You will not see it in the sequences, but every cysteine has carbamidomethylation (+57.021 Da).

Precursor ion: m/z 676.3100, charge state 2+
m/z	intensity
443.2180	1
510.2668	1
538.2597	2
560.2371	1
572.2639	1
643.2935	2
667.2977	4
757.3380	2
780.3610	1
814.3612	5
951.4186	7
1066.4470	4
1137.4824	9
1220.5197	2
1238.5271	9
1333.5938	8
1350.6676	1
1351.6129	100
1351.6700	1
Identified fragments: y(3) = 443.2180, y(4) = 572.2639, y(5) = 643.2935, y(6) = 757.3380, y(7) = 814.3612, y(8) = 951.4186, y(9) = 1066.4470, y(10) = 1137.4824, y(11) = 1238.5271, b(5) = 538.2597, b(8) = 780.3610, y(10)-H2O(2+) = 560.2371, y(11)-H2O = 1220.5197, a(5) = 510.2668, precursor = 1351.6129
Rank 1: ITADHGNAEHMR
Conf.: 0.99
Chemical formula: C54H86N20O19S
Explained intensity: 91%
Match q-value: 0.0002
Protein: 2,3-bisphosphoglycerate-independent phosphoglycerate mutase (gpmI, B2UMU5)
Taxon: Akkermansia muciniphila
Precursor neutral mass: 1350.605 Da
Residues whose order the peaks leave open: H10-R12

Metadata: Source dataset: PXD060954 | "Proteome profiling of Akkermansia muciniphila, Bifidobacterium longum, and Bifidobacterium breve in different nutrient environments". The sample was taken from Akkermansia muciniphila ATCC BAA-835. Recorded for this sample: strain: ATCC BAA-835; treatment: monoculture; medium: BHI base medium; material: cell pellet; time: 24 h. The digestion used trypsin. The spectra were recorded on timsTOF Pro.